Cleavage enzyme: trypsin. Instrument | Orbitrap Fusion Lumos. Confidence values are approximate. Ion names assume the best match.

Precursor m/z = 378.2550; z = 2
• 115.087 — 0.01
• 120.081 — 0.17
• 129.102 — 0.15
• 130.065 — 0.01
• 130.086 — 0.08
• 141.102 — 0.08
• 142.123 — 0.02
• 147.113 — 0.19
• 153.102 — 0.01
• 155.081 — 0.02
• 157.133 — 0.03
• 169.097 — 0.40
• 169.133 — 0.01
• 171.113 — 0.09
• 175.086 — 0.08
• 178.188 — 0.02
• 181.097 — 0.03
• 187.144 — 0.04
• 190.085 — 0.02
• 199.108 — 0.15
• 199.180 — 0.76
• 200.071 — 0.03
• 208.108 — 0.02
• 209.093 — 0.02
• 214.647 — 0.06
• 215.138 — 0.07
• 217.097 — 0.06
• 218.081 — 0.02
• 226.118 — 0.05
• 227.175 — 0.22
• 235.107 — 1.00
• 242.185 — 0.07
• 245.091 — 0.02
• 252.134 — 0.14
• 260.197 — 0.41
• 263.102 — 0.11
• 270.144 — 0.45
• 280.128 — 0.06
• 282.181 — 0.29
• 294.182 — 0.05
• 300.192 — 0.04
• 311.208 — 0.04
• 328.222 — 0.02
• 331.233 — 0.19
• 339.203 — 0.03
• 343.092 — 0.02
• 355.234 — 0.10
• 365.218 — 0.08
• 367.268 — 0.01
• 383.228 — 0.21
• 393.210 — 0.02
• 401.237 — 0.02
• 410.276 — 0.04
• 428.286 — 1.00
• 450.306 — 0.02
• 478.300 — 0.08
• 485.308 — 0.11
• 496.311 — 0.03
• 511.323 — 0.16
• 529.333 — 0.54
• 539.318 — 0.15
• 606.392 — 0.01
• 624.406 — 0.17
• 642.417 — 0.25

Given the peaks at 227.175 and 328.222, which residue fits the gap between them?
The gap is 101.047, which matches threonine (T), residue mass 101.048.

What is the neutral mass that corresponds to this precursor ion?
(m/z − 1.00728) × 2 = 754.495 Da.

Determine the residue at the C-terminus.
Lysine (K)

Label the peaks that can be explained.
y1 +K: 147.113
y2 +L: 260.197
y3 +A: 331.233
y4 +P: 428.286
y4 2+: 214.647
y5 +T: 529.333
y6 +L: 642.417
b2 +IL: 227.175
b3 +T: 328.222
b5 +PA: 496.311
y1-H2O: 129.102
y1-NH3: 130.086
y2-H2O: 242.185
y4-H2O: 410.276
y5-H2O: 511.323
y6-H2O: 624.406
b5-H2O: 478.300
a2: 199.180
int. PA-CO: 141.102
int. PA: 169.097
int. TP-CO: 171.113
int. TP-H2O: 181.097
int. LT-CO: 187.144
int. TP: 199.108
int. LT: 215.138
int. TPA-H2O: 252.134
int. TPA: 270.144
int. PAL: 282.181
int. LTPA: 383.228

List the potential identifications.
ILTPALK
Est. probability: 99%